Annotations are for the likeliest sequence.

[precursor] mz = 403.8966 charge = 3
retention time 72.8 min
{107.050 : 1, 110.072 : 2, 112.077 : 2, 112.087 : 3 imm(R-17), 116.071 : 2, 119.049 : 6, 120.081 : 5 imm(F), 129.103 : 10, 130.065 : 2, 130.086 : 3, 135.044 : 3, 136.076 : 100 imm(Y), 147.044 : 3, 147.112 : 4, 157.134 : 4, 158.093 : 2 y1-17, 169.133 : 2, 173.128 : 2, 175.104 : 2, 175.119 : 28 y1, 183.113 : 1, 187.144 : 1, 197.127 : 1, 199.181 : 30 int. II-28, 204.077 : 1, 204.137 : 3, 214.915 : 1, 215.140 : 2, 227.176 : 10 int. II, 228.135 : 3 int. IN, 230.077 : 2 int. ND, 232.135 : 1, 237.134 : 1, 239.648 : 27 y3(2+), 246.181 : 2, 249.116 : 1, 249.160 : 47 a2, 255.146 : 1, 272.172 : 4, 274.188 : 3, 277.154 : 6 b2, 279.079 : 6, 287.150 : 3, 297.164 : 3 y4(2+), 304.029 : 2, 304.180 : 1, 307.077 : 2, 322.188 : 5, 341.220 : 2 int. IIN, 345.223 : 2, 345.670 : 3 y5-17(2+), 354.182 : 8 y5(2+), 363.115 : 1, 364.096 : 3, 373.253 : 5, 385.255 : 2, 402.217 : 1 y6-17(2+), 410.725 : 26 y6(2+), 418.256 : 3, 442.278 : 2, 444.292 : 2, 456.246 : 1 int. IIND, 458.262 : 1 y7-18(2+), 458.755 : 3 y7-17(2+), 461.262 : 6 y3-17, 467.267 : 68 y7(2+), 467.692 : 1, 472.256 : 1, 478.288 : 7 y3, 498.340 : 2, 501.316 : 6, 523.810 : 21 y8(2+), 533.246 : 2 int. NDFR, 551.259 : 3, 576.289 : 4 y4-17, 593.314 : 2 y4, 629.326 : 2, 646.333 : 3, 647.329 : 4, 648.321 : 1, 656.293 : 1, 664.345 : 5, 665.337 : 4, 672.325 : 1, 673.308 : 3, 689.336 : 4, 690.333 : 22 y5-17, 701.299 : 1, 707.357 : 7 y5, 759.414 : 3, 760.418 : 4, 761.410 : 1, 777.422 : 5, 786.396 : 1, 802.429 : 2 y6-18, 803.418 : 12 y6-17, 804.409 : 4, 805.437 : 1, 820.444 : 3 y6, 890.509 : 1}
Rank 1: YIIINDFRR 99%
Calculated monoisotopic mass: 1208.6666 Da | Precursor error: +1.1 ppm | Bonds covered: 7 of 8 | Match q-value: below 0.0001 | From protein: RNA-binding protein KhpB N-terminal domain-containing protein (HCBAA847_1196, A0AAI8QH48) | Organism: Helicobacter cinaedi | Measured neutral mass: 1208.668 Da

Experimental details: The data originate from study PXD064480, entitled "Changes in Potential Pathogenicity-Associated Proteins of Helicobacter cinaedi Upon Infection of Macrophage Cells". The sample is from Helicobacter cinaedi CCUG 18818 = ATCC BAA-847. Digestion: trypsin. The peptides were measured on Q Exactive HF.